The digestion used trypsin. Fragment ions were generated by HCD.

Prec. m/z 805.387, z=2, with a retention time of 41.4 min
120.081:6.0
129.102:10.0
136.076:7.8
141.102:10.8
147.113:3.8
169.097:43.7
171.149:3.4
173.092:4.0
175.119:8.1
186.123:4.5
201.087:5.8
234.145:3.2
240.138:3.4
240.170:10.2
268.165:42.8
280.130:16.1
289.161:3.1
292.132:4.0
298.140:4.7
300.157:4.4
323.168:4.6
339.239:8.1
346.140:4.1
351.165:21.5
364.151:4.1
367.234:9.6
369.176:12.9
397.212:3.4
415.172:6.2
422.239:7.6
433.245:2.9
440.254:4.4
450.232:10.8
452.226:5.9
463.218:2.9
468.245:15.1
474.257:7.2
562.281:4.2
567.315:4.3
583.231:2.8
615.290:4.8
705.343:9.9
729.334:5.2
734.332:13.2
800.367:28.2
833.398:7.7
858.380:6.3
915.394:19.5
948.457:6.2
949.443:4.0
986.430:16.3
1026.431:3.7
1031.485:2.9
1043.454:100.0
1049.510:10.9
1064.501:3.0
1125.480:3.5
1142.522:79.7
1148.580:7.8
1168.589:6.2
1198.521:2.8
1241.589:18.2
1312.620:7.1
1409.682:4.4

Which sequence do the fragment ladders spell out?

Neutral mass 1608.759 Da (precursor m/z 805.387, 2+).

The y ions, taken from the C-terminus, build up from water plus a proton (19.018):
y1 175.119: +156.101 = R
y2 289.161: +114.042 = N
y3 452.226: +163.065 = Y
y4 615.290: +163.064 = Y
y5 729.334: +114.044 = N
y6 800.367: +71.033 = A
y7 915.394: +115.027 = D
y8 986.430: +71.036 = A
y9 1043.454: +57.024 = G
y10 1142.522: +99.068 = V
y11 1241.589: +99.067 = V
y12 1312.620: +71.031 = A
y13 1409.682: +97.062 = P
What remains between the final y ion and the whole peptide (MH+)? 200.08 = a gap consistent with A + E

b ladder (N-terminus first), start = proton (1.007):
b2 201.087: +200.080 = a gap consistent with A + E
b3 298.140: +97.053 = P
b4 369.176: +71.036 = A
b5 468.245: +99.069 = V
b6 567.315: +99.070 = V

From these steps alone: [200.080 Da]PAVVGADANYYNR.

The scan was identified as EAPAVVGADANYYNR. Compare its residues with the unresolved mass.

200.080 Da is EA, whose residues add up to 200.080.
Total: 1608.753 Da calculated, 1608.759 Da from the precursor.

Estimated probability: 0.99
Interpreted peaks: 175.119: y1 +R; 289.161: y2 +N; 452.226: y3 +Y; 615.290: y4 +Y; 729.334: y5 +N; 800.367: y6 +A; 915.394: y7 +D; 986.430: y8 +A; 1043.454: y9 +G; 1142.522: y10 +V; 1241.589: y11 +V; 1312.620: y12 +A; 1409.682: y13 +P; 705.343: y13++; 201.087: b2 +EA; 298.140: b3 +P; 369.176: b4 +A; 468.245: b5 +V; 567.315: b6 +V; 1026.431: y9-NH3; 280.130: b3-H2O; 351.165: b4-H2O; 450.232: b5-H2O; 173.092: a2; 141.102: internal AP-CO; 169.097: internal AP; 268.165: internal PAV; 367.234: internal PAVV; 136.076: immonium Y